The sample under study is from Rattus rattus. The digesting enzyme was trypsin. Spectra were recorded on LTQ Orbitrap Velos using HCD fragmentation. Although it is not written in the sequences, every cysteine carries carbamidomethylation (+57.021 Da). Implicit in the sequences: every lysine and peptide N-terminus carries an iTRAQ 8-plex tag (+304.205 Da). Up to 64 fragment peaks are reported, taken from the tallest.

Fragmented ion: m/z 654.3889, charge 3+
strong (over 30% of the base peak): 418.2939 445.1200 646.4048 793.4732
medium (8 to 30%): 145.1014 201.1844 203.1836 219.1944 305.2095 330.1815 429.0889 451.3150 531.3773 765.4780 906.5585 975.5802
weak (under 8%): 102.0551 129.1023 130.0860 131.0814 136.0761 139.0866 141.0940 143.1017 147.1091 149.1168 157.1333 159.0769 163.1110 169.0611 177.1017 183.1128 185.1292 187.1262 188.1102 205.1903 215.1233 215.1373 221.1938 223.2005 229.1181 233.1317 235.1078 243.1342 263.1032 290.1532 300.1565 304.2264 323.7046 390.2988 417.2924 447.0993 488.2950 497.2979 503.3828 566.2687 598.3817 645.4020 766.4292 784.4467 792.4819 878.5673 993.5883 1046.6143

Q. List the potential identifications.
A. IIDFLSALEGFK, probability 99%

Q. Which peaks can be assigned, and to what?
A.
102.06,immonium E
131.08,int SA-CO
157.13,int AL-CO
159.08,int SA
185.13,int AL
215.14,int LE-CO
229.12,int ID
235.11,int DF-CO
243.13,int LE
263.10,int DF
300.16,int LEG
305.21,cleaved tag
390.30,a1
418.29,b1
451.32,y1
503.38,a2
531.38,b2
598.38,y2
646.40,b3
765.48,a4
766.43,y4-H2O
784.45,y4
793.47,b4
878.57,a5
906.56,b5
975.58,b6-H2O
993.59,b6
1046.61,b7-H2O

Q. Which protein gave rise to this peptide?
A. DNA mismatch repair protein (Msh6, D4A0U9, Rattus norvegicus), residues 935 to 946.

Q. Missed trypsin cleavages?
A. Missed sites: 0.